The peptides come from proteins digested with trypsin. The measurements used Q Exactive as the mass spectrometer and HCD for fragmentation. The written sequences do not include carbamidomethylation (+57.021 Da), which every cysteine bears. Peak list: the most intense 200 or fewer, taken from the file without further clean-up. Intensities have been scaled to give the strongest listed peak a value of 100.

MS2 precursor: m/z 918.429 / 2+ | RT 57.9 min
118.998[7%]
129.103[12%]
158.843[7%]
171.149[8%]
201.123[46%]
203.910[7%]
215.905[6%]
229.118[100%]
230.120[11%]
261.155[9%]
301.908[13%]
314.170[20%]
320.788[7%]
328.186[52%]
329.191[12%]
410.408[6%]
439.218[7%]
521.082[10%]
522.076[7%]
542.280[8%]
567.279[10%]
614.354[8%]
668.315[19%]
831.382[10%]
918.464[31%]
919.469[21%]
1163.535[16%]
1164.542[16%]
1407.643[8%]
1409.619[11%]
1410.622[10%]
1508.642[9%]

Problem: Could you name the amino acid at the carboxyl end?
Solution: That is lysine (K).

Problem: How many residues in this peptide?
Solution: It contains 15 residues.

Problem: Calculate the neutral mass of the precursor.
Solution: Computed: 1834.843 Da. Method: (m/z − 1.00728) × 2.

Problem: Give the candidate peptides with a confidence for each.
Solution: DLVVDMGQFYTQYEK, very high, 99%

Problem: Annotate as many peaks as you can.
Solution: 439.218 y3, 567.279 y4, 668.315 y5, 831.382 y6, 1163.535 y9, 1409.619 y11, 1508.642 y12, 229.118 b2, 328.186 b3, 542.280 b5, 129.103 y1-H2O, 201.123 a2, 314.170 int. VVD, 230.120 b2+i, 329.191 b3+i, 1164.542 y9+i, 1410.622 y11+i

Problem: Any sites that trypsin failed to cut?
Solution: None.